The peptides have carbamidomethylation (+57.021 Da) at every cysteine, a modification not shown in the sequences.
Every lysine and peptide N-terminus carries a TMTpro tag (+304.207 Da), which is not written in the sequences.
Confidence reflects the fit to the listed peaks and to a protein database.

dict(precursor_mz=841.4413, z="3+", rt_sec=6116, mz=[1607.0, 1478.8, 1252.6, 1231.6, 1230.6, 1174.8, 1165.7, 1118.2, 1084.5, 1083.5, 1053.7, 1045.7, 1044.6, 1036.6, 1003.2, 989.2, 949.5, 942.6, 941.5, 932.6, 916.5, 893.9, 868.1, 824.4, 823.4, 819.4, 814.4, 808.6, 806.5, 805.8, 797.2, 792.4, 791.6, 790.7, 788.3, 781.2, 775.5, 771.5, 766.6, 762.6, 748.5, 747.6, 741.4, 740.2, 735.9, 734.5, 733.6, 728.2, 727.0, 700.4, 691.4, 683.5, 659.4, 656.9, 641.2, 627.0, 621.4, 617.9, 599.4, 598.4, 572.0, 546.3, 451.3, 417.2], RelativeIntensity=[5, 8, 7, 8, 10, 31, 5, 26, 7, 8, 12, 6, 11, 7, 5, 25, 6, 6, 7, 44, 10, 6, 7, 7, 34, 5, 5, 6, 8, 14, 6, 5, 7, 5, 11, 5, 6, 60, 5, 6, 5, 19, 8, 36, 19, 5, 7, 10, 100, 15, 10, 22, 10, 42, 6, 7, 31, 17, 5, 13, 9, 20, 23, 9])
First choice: SEVLSESSELLQQELEELR, probability 99%
Molecular formula: C101[13C]7H181N25[15N]2O41
Error: -2.5 ppm
Intensity explained: 47%
Cleavages seen: 14 of 18
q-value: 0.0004
Protein: Thyroid receptor-interacting protein 11 (TRIP11, Q15643)
Organism: Homo sapiens
Peak labels: 771.5 [y6-NH3]; 932.6 [b14²⁺]; 740.2 [b11²⁺]; 1174.8 [b18²⁺]; 1118.2 [b17²⁺]; 989.2 [b15²⁺]; 683.5 [b10²⁺]; 546.3 [y4]; 617.9 [b9-H2O²⁺]; 700.4 [y11²⁺]; 1053.7 [b16²⁺]; 1044.6 [y8]; 788.3 [y6]; 691.4 [y11-H2O²⁺]; 916.5 [y7]; 659.4 [y5]; 417.2 [y3]; 1478.8 [b11]; 1036.6 [b7]; 733.6 [b4]; 1252.6 [b9]; 868.1 [b13²⁺]; 1045.7 [y8 isotope]; 949.5 [b6]; 1165.7 [b18-H2O²⁺]; 1607.0 [b12]

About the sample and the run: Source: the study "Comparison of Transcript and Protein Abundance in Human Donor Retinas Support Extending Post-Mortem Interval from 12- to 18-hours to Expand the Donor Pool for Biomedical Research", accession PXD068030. Source species: Homo sapiens. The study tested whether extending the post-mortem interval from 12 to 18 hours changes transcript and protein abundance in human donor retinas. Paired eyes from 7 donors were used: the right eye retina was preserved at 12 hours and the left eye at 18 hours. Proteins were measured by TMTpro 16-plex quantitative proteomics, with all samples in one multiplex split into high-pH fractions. Conditions of this sample: material: retina (macular punch inferior to fovea); mixed in multiplex: post-mortem interval 12 h and 18 h, 7 donors; fraction: high pH fraction 20% acetonitrile. The digesting enzyme was trypsin. Data were collected with CID fragmentation on Orbitrap Eclipse. Low-resolution MS/MS; allow 0.5 m/z on fragment masses.